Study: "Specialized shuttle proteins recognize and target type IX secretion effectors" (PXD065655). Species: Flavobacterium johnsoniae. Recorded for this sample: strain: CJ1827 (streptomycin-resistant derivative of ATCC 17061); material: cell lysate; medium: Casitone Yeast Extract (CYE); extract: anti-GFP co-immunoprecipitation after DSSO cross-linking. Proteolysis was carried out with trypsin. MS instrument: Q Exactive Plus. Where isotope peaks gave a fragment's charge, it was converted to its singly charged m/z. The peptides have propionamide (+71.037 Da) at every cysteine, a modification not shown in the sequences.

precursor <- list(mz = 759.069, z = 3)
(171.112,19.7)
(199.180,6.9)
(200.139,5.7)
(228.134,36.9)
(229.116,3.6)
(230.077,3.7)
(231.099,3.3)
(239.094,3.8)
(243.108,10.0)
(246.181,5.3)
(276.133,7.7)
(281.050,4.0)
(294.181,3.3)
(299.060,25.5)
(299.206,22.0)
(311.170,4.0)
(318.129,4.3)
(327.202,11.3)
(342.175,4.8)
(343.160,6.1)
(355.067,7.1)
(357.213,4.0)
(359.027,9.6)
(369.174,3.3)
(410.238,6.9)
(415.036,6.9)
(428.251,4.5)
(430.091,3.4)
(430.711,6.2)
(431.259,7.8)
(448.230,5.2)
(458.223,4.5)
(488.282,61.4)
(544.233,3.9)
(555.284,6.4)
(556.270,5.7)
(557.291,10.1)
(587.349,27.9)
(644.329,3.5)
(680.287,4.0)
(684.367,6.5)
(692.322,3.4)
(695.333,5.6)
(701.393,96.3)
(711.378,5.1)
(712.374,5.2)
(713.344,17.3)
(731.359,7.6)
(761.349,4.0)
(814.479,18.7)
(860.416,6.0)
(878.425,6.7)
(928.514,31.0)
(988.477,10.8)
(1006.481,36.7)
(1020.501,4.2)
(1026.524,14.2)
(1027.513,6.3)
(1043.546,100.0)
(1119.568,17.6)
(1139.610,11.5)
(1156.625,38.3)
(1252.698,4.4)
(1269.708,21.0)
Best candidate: VAGVTESSFQLIDNINVGGQVK
Certainty: confident
Theoretical neutral mass: 2274.1856 Da
Bond coverage: 18 of 21
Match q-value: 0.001
Precursor neutral mass: 2274.185 Da
Labelled peaks:
246.181	y2
431.259	y4
488.282	y5
587.349	y6
294.181	y6^2+
701.393	y7
814.479	y8
928.514	y9
1043.546	y10
1156.625	y11
1269.708	y12
171.112	b2
228.134	b3
327.202	b4
428.251	b5
557.291	b6
644.329	b7
731.359	b8
878.425	b9
1006.481	b10
1119.568	b11
357.213	y3-NH3
684.367	y7-NH3
1026.524	y10-NH3
1139.610	y11-NH3
1252.698	y12-NH3
410.238	b5-H2O
713.344	b8-H2O
860.416	b9-H2O
988.477	b10-H2O
200.139	a3
299.206	a4
229.116	int ID
230.077	int DN
231.099	int TE
243.108	int GGQ
276.133	int FQ
318.129	int TES
342.175	int NIN
343.160	int IDN